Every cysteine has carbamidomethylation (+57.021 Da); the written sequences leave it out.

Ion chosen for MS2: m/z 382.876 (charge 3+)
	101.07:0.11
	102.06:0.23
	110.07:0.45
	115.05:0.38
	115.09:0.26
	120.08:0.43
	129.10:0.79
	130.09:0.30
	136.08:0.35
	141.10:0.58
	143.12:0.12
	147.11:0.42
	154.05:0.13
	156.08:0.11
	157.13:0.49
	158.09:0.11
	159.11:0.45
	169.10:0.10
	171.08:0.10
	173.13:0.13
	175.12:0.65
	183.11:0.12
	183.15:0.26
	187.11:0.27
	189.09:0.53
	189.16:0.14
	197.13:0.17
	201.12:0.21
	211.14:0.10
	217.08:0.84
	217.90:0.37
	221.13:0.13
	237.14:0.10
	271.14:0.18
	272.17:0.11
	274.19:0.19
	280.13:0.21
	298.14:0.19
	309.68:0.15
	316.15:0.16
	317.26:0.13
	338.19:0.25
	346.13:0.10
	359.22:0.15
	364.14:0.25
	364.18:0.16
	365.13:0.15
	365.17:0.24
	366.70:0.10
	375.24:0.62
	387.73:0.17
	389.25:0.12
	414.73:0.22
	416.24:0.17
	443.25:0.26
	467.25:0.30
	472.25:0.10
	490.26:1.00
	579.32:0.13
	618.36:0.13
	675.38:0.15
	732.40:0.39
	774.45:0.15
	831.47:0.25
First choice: VSEVK[+114.0429]DTVR
Conf.: near certain
PTMs: a diglycine remnant of ubiquitin on K5; Theoretical neutral mass: 1145.6041 Da; Share of listed intensity explained: 30%; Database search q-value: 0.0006; Protein: FH1/FH2 domain-containing protein 1 (FHOD1, Q9Y613); Protein positions: 847-855
Peak labels: y4 = 490.26, y1 = 175.12, y3 = 375.24, a2 = 159.11, y5 = 732.40, b2 = 187.11, y6 = 831.47, Imm-E = 102.06, b3-H2O = 298.14, y2 = 274.19, y6++ = 416.24, b3 = 316.15, y1-NH3 = 158.09, y4-H2O = 472.25, b2-H2O = 169.10, y5++ = 366.70

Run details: This one is from Homo sapiens. Conditions of this sample: strain: U2OS; material: cells; treatment: MG132 (proteasome inhibitor); dose: 10 µM; time: 4 h; medium: DMEM with 10% fetal bovine serum; extract: diGly (K-ε-GG) antibody enrichment; fraction: pool P1. Digestion was done with trypsin. The instrument in this experiment was Q Exactive; ions were fragmented by HCD.